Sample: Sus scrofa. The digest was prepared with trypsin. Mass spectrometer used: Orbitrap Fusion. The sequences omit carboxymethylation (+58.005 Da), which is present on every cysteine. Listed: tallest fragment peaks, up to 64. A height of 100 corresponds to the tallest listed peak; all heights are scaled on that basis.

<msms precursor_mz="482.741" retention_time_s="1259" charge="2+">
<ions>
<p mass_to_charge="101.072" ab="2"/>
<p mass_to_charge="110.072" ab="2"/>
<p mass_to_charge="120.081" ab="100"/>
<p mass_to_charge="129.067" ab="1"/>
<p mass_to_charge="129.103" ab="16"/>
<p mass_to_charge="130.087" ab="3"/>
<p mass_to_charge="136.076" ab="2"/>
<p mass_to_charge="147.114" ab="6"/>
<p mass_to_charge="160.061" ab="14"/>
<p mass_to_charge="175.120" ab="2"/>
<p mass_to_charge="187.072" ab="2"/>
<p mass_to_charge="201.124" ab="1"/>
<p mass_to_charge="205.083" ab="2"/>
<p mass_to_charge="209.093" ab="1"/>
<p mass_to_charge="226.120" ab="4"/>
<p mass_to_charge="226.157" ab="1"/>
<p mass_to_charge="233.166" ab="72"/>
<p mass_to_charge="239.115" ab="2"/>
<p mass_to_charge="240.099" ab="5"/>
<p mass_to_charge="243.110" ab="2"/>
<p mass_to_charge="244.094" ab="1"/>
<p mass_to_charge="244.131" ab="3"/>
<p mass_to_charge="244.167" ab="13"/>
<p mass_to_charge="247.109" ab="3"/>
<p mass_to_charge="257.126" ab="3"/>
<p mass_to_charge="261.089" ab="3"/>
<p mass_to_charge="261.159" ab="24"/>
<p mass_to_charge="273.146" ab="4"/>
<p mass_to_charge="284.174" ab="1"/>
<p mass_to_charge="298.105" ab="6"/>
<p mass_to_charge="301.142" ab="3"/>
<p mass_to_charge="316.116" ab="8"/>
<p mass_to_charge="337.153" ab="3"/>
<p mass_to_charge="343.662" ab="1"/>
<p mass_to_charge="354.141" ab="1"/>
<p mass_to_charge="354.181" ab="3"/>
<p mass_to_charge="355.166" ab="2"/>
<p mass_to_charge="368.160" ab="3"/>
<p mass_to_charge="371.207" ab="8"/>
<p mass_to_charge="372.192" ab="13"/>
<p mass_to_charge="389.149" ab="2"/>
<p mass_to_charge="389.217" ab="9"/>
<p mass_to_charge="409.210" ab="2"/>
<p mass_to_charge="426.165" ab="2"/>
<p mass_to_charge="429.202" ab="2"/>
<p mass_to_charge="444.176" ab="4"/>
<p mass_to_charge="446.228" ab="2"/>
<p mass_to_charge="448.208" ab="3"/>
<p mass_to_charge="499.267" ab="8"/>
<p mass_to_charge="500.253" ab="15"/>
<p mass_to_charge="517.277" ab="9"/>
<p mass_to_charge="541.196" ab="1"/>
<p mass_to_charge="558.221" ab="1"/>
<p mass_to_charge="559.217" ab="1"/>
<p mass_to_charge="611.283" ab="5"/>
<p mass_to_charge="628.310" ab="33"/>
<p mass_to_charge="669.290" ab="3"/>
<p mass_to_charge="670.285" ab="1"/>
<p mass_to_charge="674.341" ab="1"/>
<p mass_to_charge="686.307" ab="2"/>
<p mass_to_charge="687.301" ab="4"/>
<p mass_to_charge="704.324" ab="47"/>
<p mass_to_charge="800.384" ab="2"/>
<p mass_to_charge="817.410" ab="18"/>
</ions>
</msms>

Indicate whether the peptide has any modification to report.
None.

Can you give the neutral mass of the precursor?
Neutral mass: 963.467 Da; formula: (m/z − 1.00728) × 2.

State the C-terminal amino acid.
Lysine [K].

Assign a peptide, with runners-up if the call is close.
{"FLDEAQNK": 0.95}

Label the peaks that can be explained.
| m/z | ion |
|---|---|
| 101.07 | immonium Q |
| 120.08 | immonium F |
| 129.10 | y1-H2O |
| 130.09 | y1-NH3 |
| 147.11 | y1 |
| 233.17 | a2 |
| 243.11 | internal QN |
| 244.13 | y2-NH3 |
| 261.16 | b2 |
| 298.11 | internal DEA-H2O |
| 316.12 | internal DEA |
| 343.66 | y6-H2O 2+ |
| 371.21 | y3-H2O |
| 372.19 | y3-NH3 |
| 389.22 | y3 |
| 409.21 | y7 2+ |
| 429.20 | internal LDEA |
| 444.18 | internal DEAQ |
| 686.31 | b6-H2O |
| 687.30 | b6-NH3 |
| 704.32 | b6 |
| 800.38 | y7-NH3 |
| 817.41 | y7 |

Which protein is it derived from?
protein-tyrosine-phosphatase (A0A4X1T1G8), residues 10 to 17 (shared; other genes: 4).

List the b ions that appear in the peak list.
b2 and b6.

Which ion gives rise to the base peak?
m/z 120.081 is due to immonium F, that is, the immonium ion of phenylalanine.